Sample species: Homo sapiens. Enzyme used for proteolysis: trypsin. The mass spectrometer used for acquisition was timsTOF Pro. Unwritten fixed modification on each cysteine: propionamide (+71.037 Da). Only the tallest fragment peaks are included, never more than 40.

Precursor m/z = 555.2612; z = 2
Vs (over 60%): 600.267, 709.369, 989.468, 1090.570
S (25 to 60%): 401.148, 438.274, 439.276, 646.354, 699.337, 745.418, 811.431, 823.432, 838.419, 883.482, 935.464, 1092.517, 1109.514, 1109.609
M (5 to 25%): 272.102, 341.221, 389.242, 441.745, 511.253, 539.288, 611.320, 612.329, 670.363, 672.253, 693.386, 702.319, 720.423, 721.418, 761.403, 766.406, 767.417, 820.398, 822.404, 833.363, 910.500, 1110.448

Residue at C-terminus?
Lysine, symbol K.

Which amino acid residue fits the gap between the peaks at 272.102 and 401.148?
Observed difference: 129.046. Matching residue: glutamate (E). Residue mass: 129.043.

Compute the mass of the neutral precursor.
Evaluating 2 × (m/z − 1.00728) gives 1108.508 Da.

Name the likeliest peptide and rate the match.
1. CPEPCPPPK: 0.99

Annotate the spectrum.
  709.37 y6
  401.15 b3
  1109.51 p
  838.42 y7
  438.27 y4
  935.46 y8
  612.33 y5
  820.40 y7-H2O
  272.10 b2
  672.25 b5
  341.22 y3

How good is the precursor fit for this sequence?
The computed m/z is 555.2595; the error is therefore +3.0 ppm.